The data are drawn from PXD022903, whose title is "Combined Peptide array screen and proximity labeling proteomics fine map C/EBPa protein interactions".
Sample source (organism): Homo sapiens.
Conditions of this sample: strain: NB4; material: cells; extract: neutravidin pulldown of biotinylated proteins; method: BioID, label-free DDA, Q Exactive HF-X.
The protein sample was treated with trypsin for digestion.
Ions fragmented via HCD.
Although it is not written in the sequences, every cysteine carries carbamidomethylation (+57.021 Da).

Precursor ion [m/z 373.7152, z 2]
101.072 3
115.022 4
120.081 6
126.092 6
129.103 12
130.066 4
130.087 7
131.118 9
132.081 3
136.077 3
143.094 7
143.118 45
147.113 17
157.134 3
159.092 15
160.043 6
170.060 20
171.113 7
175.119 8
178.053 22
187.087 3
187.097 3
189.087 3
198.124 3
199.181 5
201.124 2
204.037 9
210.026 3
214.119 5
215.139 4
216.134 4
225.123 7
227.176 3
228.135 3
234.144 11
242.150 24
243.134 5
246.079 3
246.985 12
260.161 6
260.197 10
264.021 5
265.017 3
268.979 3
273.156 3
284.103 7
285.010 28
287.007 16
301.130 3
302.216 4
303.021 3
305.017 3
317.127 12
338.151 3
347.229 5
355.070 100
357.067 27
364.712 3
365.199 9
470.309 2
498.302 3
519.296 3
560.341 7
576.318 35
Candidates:
1. GLGMQLK (0.80)
Neutral mass: 745.416 Da
Fragment matches: y1 +K at 147.11; y2 +L at 260.20; y4 +MQ at 519.30; y5 +G at 576.32; b2 +GL at 171.11; b3 +G at 228.14; y1-H2O at 129.10; y1-NH3 at 130.09; a2 at 143.12; precursor-H2O++ at 364.71; precursor-NH3++ at 365.20; int(GMQ) at 317.13; imm(Q) at 101.07